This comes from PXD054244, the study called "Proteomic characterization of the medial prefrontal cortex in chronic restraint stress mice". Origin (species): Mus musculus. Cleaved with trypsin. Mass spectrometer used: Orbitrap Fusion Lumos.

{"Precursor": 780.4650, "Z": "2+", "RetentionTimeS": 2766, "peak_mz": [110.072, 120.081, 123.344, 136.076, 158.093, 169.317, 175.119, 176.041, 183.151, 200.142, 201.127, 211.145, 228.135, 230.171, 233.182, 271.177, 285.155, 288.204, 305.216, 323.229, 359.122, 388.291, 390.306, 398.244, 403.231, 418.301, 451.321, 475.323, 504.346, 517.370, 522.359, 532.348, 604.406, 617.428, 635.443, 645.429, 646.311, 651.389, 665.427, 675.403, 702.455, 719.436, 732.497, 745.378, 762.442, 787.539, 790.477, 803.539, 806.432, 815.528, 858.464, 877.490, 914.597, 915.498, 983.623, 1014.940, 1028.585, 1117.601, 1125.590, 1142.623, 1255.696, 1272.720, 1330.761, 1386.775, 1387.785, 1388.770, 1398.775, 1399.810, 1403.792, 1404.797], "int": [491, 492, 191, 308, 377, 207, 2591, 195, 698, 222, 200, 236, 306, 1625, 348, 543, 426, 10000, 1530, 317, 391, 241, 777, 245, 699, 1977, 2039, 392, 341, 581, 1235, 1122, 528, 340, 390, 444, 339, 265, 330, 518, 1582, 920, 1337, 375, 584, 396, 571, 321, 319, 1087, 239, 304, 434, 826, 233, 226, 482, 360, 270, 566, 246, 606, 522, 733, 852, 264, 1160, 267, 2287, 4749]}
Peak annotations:
175.119,y1 +R
288.204,y2 +I
403.231,y3 +D
646.311,y5 +NE
745.378,y6 +V
858.464,y7 +L
915.498,y8 +G
1028.585,y9 +L
1142.623,y10 +N
418.301,b1 +[TMTpro]-L
532.348,b2 +N
645.429,b3 +L
702.455,b4 +G
815.528,b5 +L
914.597,b6 +V
1272.720,b9 +NED
158.093,y1-NH3
271.177,y2-NH3
1125.590,y10-NH3
1255.696,b9-NH3
390.306,a1
504.346,a2
617.428,a3
787.539,a5
200.142,internal NL-CO
228.135,internal NL
285.155,internal NLG
359.122,internal NED
398.244,internal NLGL
305.216,intact tag
Top candidate: [TMTpro]-LNLGLVNEDIR - 90%
Modified residues: a TMTpro tag on the N-terminus
Monoisotopic mass: 1558.9003 Da
Precursor error: +9.7 ppm
Intensity explained: 52%
Bond coverage: 9 of 10
Protein: Guanine nucleotide exchange protein SMCR8 (Smcr8, Q3UMB5)
Location: 888-898
Taxon: Mus musculus
Residues the ladder does not order: N7-E8